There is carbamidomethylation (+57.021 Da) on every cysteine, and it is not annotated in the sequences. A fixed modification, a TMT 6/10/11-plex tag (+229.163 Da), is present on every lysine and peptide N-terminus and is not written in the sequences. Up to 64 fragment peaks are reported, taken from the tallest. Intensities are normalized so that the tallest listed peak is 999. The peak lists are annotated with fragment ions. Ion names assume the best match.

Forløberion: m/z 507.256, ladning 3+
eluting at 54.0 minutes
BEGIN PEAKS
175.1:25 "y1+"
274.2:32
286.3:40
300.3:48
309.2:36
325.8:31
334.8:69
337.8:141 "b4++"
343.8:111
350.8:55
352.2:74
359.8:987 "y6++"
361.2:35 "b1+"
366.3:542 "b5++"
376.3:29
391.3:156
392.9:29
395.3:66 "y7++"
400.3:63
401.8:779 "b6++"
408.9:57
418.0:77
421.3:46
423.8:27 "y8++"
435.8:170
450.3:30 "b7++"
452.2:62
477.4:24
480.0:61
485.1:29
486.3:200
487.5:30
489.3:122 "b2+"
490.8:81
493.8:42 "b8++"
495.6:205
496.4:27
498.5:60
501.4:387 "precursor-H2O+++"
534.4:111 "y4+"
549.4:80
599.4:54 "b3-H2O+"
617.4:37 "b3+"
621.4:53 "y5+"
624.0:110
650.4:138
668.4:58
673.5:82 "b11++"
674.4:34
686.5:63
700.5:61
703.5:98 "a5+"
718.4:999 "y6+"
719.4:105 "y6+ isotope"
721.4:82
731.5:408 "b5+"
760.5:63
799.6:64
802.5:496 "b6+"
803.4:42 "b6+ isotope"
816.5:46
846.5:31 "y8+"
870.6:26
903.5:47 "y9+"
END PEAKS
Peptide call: MQQGGAPSPFDR
Confidence in the match: confident
Share of listed intensity explained: 68%; Bonds covered: 9 of 11; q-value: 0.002; From protein: ATP-dependent 6-phosphofructokinase, platelet type (PFKP, Q01813); Neutral mass: 1518.746 Da; Peptide ends: one end was not made by the enzyme; Stretches of unproven order: P9-D11

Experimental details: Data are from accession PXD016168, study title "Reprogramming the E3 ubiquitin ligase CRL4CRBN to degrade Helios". The sample was sourced from Homo sapiens. Sample details: run type: fraction series; strain: Jurkat; material: cells; health: T-cell acute lymphoblastic leukemia cell line; time: 4 hours; tmt channels: vehicle (DMSO) x3, ALV1 1 µM, ALV2 1 µM; fraction: 20. The protease used was trypsin. MS/MS on Orbitrap Fusion Lumos, fragmentation by CID. The fragment scans are low resolution (about ±0.5 m/z).